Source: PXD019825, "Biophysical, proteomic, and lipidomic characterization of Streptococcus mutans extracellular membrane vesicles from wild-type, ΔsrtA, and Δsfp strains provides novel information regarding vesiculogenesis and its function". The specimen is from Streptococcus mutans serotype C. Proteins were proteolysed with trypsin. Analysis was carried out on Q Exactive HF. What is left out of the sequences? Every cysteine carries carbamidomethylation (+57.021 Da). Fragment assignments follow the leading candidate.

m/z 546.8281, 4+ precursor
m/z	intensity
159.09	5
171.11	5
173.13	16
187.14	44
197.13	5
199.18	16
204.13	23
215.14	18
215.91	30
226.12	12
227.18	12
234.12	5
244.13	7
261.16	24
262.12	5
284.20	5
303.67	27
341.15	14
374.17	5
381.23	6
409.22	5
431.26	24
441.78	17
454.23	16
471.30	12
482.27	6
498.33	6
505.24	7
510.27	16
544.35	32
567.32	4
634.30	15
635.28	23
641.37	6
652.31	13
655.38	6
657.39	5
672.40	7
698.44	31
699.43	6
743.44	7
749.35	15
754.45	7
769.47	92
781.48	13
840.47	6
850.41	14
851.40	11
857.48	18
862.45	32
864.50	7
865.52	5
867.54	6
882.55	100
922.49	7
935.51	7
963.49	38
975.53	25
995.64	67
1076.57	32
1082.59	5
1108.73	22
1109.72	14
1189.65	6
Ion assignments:
  204.13 y2 +GK
  471.30 y5 +PAV
  698.44 y7 +AR
  769.47 y8 +A
  882.55 y9 +L
  441.78 y9++
  995.64 y10 +I
  498.33 y10++
  1108.73 y11 +I
  781.48 y15++
  657.39 y19+++
  215.14 b2 +IT
  963.49 b9
  1076.57 b10 +L
  1189.65 b11 +I
  865.52 y9-NH3
  197.13 b2-H2O
  187.14 a2
  171.11 int(GL)
  199.18 int(LI-CO)
  227.18 int(LI)
  341.15 int(PDQ)
  409.22 int(TGLH)
  454.23 int(PDQL)
  567.32 int(PDQLI)
Top hit: ITTGLHPDQLIILAARPAVGK
Reliability: 0.99
Not ruled out: nothing close
Chemical formula: C99H170N28O27 | Precursor error: +2.0 ppm | Source protein: Replicative DNA helicase (dnaB, A0AAX1K1S2) | Observed mass: 2183.283 Da
Probable co-eluting peptide: QYVNFMNAQLGINK/3 at m/z 547.28, with y2 261.16, y4 431.26, b4 505.24, y5 544.35, b5 652.31, y7 743.44, y8 857.48